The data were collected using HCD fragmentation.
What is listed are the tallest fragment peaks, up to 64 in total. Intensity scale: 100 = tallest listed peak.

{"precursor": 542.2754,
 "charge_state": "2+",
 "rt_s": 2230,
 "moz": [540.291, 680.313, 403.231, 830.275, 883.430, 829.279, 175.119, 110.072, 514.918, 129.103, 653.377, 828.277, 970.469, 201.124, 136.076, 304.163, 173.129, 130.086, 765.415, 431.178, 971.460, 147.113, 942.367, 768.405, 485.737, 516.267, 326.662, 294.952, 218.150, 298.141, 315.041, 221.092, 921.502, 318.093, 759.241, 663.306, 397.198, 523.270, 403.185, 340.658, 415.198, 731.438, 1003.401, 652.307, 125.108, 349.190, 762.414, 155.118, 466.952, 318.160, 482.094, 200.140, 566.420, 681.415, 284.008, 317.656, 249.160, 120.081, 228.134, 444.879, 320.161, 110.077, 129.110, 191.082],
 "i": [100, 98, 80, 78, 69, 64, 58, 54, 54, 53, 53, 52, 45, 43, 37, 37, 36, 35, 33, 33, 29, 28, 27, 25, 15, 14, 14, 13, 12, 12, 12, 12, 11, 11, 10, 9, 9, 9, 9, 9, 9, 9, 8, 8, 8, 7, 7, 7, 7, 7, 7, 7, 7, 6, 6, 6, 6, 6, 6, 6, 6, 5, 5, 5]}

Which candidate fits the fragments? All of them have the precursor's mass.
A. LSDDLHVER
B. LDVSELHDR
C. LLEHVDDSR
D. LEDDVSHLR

A. Matching b and y ions: 11 for A, 4 for B, 3 for C and 3 for D.

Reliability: almost certain, 99%
Annotated peaks:
m/z 110.072: Imm-H
m/z 173.129: a2
m/z 175.119: y1
m/z 201.124: b2
m/z 298.141: b3-H2O
m/z 304.163: y2
m/z 318.093: internal SDD
m/z 403.185: a4
m/z 403.231: y3
m/z 431.178: b4
m/z 485.737: y8++
m/z 523.270: y4-NH3
m/z 540.291: y4
m/z 653.377: y5
m/z 663.306: b6-H2O
m/z 768.405: y6
m/z 883.430: y7
m/z 970.469: y8